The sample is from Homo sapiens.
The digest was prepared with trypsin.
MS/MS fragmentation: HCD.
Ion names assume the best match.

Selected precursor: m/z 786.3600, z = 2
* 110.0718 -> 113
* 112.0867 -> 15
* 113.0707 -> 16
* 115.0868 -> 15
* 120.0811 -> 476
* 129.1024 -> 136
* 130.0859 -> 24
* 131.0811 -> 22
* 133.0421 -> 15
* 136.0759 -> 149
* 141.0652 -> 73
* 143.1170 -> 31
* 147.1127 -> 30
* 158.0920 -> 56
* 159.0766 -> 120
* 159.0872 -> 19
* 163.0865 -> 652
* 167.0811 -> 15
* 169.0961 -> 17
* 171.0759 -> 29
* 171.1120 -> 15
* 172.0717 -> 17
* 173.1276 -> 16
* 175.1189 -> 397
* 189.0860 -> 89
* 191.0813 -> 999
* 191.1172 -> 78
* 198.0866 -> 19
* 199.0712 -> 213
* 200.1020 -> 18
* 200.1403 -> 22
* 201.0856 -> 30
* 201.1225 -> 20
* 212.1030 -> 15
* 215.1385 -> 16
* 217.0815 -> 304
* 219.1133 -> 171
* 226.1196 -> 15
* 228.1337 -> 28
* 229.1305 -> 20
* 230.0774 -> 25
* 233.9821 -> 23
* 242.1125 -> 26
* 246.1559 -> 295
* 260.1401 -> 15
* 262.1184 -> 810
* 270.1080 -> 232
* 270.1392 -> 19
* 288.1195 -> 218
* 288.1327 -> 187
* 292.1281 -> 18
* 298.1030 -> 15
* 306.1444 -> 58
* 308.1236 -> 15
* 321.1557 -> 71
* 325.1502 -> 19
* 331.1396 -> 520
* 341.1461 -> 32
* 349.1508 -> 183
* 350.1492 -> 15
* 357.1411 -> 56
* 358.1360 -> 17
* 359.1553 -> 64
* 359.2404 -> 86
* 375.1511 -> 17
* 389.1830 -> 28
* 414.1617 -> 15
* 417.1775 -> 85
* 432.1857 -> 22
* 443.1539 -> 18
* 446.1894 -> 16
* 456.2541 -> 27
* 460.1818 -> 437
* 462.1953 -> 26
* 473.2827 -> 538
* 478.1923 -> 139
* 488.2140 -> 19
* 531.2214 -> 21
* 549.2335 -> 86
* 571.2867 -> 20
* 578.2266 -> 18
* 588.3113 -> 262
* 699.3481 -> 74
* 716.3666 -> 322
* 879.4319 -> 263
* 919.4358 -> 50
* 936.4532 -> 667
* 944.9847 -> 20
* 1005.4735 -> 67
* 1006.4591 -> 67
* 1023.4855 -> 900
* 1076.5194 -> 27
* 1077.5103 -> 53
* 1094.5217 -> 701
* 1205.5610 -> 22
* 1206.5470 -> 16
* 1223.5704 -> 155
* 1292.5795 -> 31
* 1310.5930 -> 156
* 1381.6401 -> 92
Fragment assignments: y(1) 175.1189; y(2) 246.1559; y(3) 359.2404; y(4) 473.2827; y(5) 588.3113; y(6) 716.3666; y(7) 879.4319; y(8) 936.4532; y(9) 1023.4855; y(10) 1094.5217; y(11) 1223.5704; y(12) 1310.5930; y(13) 1381.6401; b(1) 191.0813; b(2) 262.1184; b(3) 349.1508; b(4) 478.1923; b(5) 549.2335; y(1)-NH3 158.0920; y(2)-NH3 229.1305; y(4)-NH3 456.2541; y(5)-NH3 571.2867; y(6)-NH3 699.3481; y(9)-H2O 1005.4735; y(9)-NH3 1006.4591; y(10)-H2O 1076.5194; y(11)-H2O 1205.5610; y(11)-NH3 1206.5470; y(12)-H2O 1292.5795; b(3)-H2O 331.1396; b(4)-H2O 460.1818; b(5)-H2O 531.2214; a(1) 163.0865; a(3) 321.1557; internal-AS-CO 131.0811; internal-AS-H2O 141.0652; internal-AS 159.0766; internal-SE-CO 189.0860; internal-SE-H2O 199.0712; internal-NI-CO 200.1403; internal-EA 201.0856; internal-SE 217.0815; internal-NI 228.1337; internal-DN 230.0774; internal-ASE-H2O 270.1080; internal-ASE 288.1195; internal-YQ 292.1281; internal-SGY 308.1236; internal-QDN 358.1360; internal-ASEA 359.1553; internal-SEAS 375.1511; immonium R-NH3 112.0867; immonium F 120.0811; immonium Y 136.0759
Best hit: (+43.01)-FASEASGYQDNIAR
Probability correct: 0.99
Not ruled out: nothing close
Modified residues: carbamylation on the N-terminus; Chemical formula: C66H98N20O25; Theoretical neutral mass: 1570.7012 Da; Mass error: +2.7 ppm; Backbone bonds with an ion: 13 of 13; Source protein: Desmin (DES, P17661); Residues: 356-369; Species: Homo sapiens; Precursor neutral mass: 1570.705 Da; Stretches of unproven order: none